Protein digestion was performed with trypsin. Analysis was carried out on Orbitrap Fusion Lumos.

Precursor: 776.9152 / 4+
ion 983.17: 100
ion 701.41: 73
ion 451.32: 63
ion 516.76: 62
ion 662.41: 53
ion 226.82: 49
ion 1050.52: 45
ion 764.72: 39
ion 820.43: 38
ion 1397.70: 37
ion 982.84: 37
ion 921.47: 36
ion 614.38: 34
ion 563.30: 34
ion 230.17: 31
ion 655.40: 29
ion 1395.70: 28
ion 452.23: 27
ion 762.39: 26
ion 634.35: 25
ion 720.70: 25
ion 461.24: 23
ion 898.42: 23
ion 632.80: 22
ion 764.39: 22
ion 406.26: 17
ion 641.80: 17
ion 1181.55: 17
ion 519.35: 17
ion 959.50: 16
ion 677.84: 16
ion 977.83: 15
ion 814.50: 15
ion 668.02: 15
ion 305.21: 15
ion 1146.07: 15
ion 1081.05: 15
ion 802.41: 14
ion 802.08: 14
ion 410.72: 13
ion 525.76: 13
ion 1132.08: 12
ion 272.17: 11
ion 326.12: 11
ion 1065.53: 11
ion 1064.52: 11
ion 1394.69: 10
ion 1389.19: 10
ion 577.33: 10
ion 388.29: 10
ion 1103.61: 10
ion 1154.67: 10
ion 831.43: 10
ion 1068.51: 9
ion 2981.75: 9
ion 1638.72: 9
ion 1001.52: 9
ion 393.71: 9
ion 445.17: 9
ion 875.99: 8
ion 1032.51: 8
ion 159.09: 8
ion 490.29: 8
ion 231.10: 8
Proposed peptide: (+304.21)-TIVSDGK(+304.21)PQTDNDTGMISYK(+304.21) with a sodium ion in place of a proton (+21.982 Da) (unlocalised)
Estimated confidence: probable, 90%
Measured neutral mass: 3103.632 Da
Ions assigned: 451.32 -> y1 | 614.38 -> y2 | 701.41 -> y3 | 814.50 -> y4 | 1103.61 -> y7 | 677.84 -> y9^2 | 898.42 -> y13^2 | 762.39 -> y15^3 | 406.26 -> b1 | 519.35 -> b2 | 655.40 -> b7^2 | 875.99 -> b11^2 | 1001.52 -> b13^2 | 1146.07 -> b16^2 | 305.21 -> intact tag